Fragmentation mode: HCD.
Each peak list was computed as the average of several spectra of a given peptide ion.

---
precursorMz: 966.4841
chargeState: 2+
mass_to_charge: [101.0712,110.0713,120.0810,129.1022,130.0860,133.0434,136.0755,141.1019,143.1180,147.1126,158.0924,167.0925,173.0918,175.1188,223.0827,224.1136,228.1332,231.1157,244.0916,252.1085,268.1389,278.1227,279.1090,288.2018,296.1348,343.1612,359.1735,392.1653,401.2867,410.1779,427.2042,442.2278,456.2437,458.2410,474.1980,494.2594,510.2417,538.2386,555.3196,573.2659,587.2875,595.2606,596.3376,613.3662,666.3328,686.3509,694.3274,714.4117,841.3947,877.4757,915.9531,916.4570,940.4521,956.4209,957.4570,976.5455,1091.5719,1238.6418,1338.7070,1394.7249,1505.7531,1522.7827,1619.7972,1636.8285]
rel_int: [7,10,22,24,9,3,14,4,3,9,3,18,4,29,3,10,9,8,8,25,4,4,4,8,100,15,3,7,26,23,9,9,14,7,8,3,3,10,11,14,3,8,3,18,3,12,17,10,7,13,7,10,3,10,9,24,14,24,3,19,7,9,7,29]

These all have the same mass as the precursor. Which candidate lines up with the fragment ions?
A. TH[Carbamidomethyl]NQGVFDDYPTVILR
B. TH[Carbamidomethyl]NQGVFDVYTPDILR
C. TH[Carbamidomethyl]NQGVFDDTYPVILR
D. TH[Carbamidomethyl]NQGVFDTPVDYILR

Option B, TH[Carbamidomethyl]NQGVFDVYTPDILR.

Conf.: strong
Lower-ranked matches: [Carbamidomethyl]-THNQGVFDVYTPDILR (very weak)
Explained peaks, assuming the first: imm Q = 101.0712, imm H = 110.0713, imm F = 120.0810, imm Y = 136.0755, y1-NH3 = 158.0924, y1 = 175.1188, a2 = 268.1389, b2-H2O = 278.1227, y2 = 288.2018, b2 = 296.1348, b3-H2O = 392.1653, y3 = 401.2867, b3 = 410.1779, a4 = 510.2417, b4 = 538.2386, b5 = 595.2606, y5-NH3 = 596.3376, y5 = 613.3662, a6 = 666.3328, b6 = 694.3274, y6 = 714.4117, b7 = 841.3947, y7 = 877.4757, y15^2 = 915.9531, y15^2 iso1 = 916.4570, b8 = 956.4209, y8 = 976.5455, y9 = 1091.5719, y10 = 1238.6418, y12 = 1394.7249, y13-NH3 = 1505.7531, y13 = 1522.7827, y14-NH3 = 1619.7972, y14 = 1636.8285